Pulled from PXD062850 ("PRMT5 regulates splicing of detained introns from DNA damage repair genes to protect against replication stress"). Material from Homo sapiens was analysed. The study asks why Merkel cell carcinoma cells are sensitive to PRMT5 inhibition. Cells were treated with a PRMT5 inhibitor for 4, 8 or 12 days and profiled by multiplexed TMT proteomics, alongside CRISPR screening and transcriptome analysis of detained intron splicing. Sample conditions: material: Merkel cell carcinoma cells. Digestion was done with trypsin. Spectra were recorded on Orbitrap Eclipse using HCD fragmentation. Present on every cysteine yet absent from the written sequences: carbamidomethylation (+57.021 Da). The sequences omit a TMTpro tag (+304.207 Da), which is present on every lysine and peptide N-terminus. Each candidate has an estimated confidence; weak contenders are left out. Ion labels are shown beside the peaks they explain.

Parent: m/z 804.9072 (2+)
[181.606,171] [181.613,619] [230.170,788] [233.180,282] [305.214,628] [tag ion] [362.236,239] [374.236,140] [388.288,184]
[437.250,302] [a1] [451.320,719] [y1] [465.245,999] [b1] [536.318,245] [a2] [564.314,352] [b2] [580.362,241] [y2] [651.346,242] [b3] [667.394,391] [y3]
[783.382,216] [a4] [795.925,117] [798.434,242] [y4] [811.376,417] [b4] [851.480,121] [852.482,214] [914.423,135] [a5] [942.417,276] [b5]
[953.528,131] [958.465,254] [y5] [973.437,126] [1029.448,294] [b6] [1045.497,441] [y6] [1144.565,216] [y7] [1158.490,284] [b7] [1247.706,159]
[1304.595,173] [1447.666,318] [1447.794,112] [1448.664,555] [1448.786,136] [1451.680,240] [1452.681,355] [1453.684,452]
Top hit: CVSCMSEK
Match probability: 0.99
Chemical formula: C53[13C]14H115N13[15N]4O21S3 | Monoisotopic mass: 1607.7967 Da | Precursor error: +2.0 ppm | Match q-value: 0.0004 | Taxon: Homo sapiens | Neutral mass: 1607.800 Da